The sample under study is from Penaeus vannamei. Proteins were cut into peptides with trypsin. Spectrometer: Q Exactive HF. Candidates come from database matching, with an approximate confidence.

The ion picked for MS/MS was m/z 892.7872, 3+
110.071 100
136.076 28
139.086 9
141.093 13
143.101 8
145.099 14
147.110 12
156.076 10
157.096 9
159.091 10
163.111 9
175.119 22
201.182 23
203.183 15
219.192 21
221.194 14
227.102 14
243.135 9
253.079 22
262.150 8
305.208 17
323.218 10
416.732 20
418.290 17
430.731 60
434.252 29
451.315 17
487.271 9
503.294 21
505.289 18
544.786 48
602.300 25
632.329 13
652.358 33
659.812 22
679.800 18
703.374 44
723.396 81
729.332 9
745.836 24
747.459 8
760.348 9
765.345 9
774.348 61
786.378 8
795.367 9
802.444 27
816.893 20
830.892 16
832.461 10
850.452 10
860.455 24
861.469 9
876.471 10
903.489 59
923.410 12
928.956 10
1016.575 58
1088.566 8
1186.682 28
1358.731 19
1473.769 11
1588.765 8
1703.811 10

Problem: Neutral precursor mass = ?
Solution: Using (m/z − 1.00728) × 3, the mass is 2675.340 Da.

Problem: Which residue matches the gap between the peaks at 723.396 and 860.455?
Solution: The observed gap, 137.059, agrees with the residue mass of histidine (H), 137.059.

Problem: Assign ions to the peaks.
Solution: y_1 +R = 175.119, y_2 +S = 262.150, y_4 +LQ = 503.294, y_5 +E = 632.329, y_6 +A = 703.374, y_7 +V = 802.444, y_8 +T = 903.489, y_9 +L = 1016.575, y_11 +GI = 1186.682, y_13 +GD = 1358.731, y_14 +D = 1473.769, y_15 +N[+0.9840] = 1588.765, y_16 +D = 1703.811, b_1 +[+304.2054]-E = 434.252, b_2 +A = 505.289, b_3 +F = 652.358, b_4 +A = 723.396, b_5 +H = 860.455, b_5++ = 430.731, b_6++ +L = 487.271, b_7 +D = 1088.566, b_7++ = 544.786, b_8++ +N[+0.9840] = 602.300, b_9++ +D = 659.812, b_11++ +GD = 745.836, b_12++ +G = 774.348, b_13++ +I = 830.892, y_15-NH3++ = 786.378, b_10-NH3++ = 679.800, b_12-H2O++ = 765.345, b_15-H2O++ = 928.956, a_5 = 832.461, int. EL = 243.135, immonium H = 110.071

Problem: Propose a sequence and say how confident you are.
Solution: [+304.2054]-EAFAHLDN[+0.9840]DGDGILTVAELQSR
Confidence: firm

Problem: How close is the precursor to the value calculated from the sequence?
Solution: The calculated m/z is 892.7855, so the error is +2.0 ppm.